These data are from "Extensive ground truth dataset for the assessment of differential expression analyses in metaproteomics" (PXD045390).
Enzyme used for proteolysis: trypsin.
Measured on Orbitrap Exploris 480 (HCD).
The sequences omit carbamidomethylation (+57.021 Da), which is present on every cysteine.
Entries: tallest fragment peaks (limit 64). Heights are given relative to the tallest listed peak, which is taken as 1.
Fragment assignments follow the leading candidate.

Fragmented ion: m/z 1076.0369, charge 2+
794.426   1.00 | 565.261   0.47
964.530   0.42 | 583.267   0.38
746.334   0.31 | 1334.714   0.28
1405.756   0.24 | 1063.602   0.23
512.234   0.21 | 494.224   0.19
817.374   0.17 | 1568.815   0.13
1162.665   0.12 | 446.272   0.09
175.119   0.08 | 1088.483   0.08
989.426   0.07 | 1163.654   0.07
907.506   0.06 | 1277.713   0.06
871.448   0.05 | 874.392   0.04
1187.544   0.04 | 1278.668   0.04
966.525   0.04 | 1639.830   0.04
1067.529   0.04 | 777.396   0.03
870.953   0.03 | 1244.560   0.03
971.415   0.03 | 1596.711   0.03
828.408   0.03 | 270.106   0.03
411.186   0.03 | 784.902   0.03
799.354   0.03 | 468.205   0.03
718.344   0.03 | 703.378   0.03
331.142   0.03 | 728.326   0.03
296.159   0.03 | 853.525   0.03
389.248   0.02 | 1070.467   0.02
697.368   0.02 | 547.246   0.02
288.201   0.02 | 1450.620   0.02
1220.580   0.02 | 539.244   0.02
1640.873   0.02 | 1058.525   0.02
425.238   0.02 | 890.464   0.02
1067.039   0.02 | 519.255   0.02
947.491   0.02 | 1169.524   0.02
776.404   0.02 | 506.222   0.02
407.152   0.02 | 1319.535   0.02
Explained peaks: 175.119 is y1 +R; 288.201 is y2 +L; 389.248 is y3 +T; 446.272 is y4 +G; 697.368 is y6 +NH; 794.426 is y7 +P; 907.506 is y8 +I; 964.530 is y9 +G; 1063.602 is y10 +V; 1162.665 is y11 +V; 1277.713 is y12 +D; 1334.714 is y13 +G; 1405.756 is y14 +A; 703.378 is y14²⁺; 1568.815 is y15 +Y; 784.902 is y15²⁺; 1639.830 is y16 +A; 870.953 is y17²⁺ +T; 296.159 is b3 +[-17.0265]-QLA; 411.186 is b4 +D; 512.234 is b5 +T; 583.267 is b6 +A; 746.334 is b7 +Y; 817.374 is b8 +A; 874.392 is b9 +G; 989.426 is b10 +D; 1088.483 is b11 +V; 1187.544 is b12 +V; 1244.560 is b13 +G; 776.404 is y7-H2O; 777.396 is y7-NH3; 947.491 is y9-NH3; 494.224 is b5-H2O; 565.261 is b6-H2O; 728.326 is b7-H2O; 799.354 is b8-H2O; 971.415 is b10-H2O; 1070.467 is b11-H2O; 1169.524 is b12-H2O; 1067.039 is parent-H2O²⁺; 1067.529 is parent-NH3²⁺; 407.152 is int. YAGD; 871.448 is y17²⁺ 13C
Candidate sequences:
* [-17.0265]-QLADTAYAGDVVGIPNHGTLR (prob. 90%)
Mods: cyclisation to pyroglutamate on the N-terminus
Molecular formula: C94H147N27O31
Bond coverage: 17 of 20
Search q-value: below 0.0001
Order taken from the database: Q1-A3, N16-H17